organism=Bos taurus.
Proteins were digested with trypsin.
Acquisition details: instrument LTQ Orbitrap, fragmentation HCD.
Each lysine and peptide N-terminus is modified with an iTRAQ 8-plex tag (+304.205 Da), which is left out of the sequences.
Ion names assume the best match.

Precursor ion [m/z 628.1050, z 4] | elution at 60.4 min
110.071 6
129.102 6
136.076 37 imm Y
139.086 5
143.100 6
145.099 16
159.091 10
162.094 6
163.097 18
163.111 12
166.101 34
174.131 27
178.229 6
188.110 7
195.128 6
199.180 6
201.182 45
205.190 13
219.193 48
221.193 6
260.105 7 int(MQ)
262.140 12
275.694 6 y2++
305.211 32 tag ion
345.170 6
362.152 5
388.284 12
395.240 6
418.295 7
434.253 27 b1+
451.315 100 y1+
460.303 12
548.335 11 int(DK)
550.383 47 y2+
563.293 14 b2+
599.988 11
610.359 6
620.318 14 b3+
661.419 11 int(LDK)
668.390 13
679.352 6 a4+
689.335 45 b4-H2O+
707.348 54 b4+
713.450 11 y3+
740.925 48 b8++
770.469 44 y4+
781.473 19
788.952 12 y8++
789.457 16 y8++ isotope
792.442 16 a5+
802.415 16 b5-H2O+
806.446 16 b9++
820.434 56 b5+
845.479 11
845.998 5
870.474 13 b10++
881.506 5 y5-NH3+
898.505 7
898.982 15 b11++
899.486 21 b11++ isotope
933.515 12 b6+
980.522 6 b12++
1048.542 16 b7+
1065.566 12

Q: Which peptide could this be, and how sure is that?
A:
* EEGSLLDKMQGYVK (firm)

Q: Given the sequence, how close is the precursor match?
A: The error is -4.7 ppm, given a calculated m/z of 628.1079.

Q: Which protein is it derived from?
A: Apolipoprotein C-III (APOC3, P19035), residues 24 to 37.